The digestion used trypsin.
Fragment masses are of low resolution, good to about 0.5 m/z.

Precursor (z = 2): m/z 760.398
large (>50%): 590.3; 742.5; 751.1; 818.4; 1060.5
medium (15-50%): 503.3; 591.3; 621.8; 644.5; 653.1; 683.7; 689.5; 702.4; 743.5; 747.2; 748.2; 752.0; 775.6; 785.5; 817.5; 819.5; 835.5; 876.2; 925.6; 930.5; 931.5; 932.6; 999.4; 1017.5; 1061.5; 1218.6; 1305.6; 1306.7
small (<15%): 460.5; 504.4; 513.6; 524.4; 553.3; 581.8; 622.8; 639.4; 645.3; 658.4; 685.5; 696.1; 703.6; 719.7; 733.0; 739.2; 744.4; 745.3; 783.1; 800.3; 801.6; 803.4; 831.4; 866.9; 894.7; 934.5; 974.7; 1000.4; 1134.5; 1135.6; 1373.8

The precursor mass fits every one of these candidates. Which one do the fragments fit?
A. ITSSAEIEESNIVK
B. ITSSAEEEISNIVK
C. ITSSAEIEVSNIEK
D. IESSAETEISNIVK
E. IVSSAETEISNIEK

The answer is C, ITSSAEIEVSNIEK.

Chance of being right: 99%
Labelled peaks: y4 (503.3) | y4 M+1 (504.4) | y5 (590.3) | y5 M+1 (591.3) | y12-H2O 2+ (644.5) | y6 (689.5) | b7 (702.4) | precursor-H2O 2+ (751.1) | y7 (818.4) | y7 M+1 (819.5) | b8 (831.4) | b9 (930.5) | y8 (931.5) | y8 M+1 (932.6) | b10-H2O (999.4) | b10-H2O M+1 (1000.4) | b10 (1017.5) | y9 (1060.5) | y9 M+1 (1061.5) | y11 (1218.6) | y12 (1305.6) | y12 M+1 (1306.7) | b13 (1373.8)